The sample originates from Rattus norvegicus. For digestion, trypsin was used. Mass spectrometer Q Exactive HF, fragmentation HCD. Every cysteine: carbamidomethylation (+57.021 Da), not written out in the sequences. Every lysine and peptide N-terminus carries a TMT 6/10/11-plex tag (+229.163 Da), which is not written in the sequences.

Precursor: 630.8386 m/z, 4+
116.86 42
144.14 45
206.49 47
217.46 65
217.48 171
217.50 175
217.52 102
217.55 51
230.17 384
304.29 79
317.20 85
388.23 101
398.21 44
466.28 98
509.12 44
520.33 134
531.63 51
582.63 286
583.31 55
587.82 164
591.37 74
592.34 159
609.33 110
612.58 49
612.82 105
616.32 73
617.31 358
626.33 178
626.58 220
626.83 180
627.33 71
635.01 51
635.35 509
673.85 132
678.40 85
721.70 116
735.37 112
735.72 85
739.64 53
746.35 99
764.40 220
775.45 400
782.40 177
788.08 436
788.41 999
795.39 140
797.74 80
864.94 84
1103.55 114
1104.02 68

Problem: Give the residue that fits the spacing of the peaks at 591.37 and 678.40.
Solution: The residue matching the gap of 87.03 is serine (S), residue mass 87.03.

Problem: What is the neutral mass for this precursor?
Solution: The calculation (m/z − 1.00728) × 4 returns 2519.325 Da.

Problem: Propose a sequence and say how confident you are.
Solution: SAGGDENKENERPSAGSK (0.99)

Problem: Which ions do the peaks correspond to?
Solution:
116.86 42 ?
144.14 45 ?
206.49 47 ?
217.46 65 ?
217.48 171 ?
217.50 175 ?
217.52 102 ?
217.55 51 ?
230.17 384 cleaved tag
304.29 79 ?
317.20 85 b1
388.23 101 b2
398.21 44 ?
466.28 98 y7++
509.12 44 ?
520.33 134 y3
531.63 51 ?
582.63 286 b12+++
583.31 55 ?
587.82 164 y9++
591.37 74 y4
592.34 159 y12+++
609.33 110 b8++
612.58 49 ?
612.82 105 ?
616.32 73 ?
617.31 358 b5
626.33 178 parent-H2O++++
626.58 220 parent-NH3++++
626.83 180 parent-NH3++++ isotope
627.33 71 ?
635.01 51 ?
635.35 509 y13+++
673.85 132 b9++
678.40 85 y5
721.70 116 ?
735.37 112 y17+++
735.72 85 ?
739.64 53 ?
746.35 99 b6
764.40 220 ?
775.45 400 y6
782.40 177 ?
788.08 436 ?
788.41 999 ?
795.39 140 b11++
797.74 80 ?
864.94 84 b12-NH3++
1103.55 114 ?
1104.02 68 ?

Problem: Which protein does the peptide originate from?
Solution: Signal recognition particle subunit SRP68 (Srp68, A0A8I6G2B2), residues 99 to 116.

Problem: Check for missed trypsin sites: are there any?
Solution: The count is 1, after K8.